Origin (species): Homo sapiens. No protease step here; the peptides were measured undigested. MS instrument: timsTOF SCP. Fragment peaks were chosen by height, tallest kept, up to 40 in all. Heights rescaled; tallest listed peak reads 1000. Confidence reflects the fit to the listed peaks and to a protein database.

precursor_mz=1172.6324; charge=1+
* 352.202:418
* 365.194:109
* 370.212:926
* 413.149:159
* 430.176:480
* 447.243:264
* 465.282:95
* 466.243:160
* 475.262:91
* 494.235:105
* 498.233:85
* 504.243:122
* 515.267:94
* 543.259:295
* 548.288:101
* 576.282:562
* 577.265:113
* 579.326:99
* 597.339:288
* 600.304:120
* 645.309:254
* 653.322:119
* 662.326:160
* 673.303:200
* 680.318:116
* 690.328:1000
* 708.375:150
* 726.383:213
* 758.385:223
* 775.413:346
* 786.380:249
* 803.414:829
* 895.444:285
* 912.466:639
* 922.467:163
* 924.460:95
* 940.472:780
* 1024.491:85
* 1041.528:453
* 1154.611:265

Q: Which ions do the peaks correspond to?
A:
370.212 → y3 +HTL
597.339 → y5 +NI
726.383 → y6 +E
912.466 → y7 +W
447.243 → b3 +FIW
576.282 → b4 +E
690.328 → b5 +N
803.414 → b6 +I
940.472 → b7 +H
1041.528 → b8 +T
352.202 → y3-H2O
465.282 → y4-H2O
579.326 → y5-H2O
708.375 → y6-H2O
895.444 → y7-NH3
673.303 → b5-NH3
786.380 → b6-NH3
922.467 → b7-H2O
1024.491 → b8-NH3
548.288 → a4
662.326 → a5
775.413 → a6
1154.611 → prec-H2O
365.194 → internal NIH
430.176 → internal WEN
466.243 → internal NIHT
494.235 → internal ENIH
543.259 → internal IWEN

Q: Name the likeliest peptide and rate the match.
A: FIWENIHTL
Conf.: near certain
Alternatives: n/a

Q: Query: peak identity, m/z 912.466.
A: That peak, m/z 912.466, is y7: the last 7 residues (WENIHTL), charge 1+.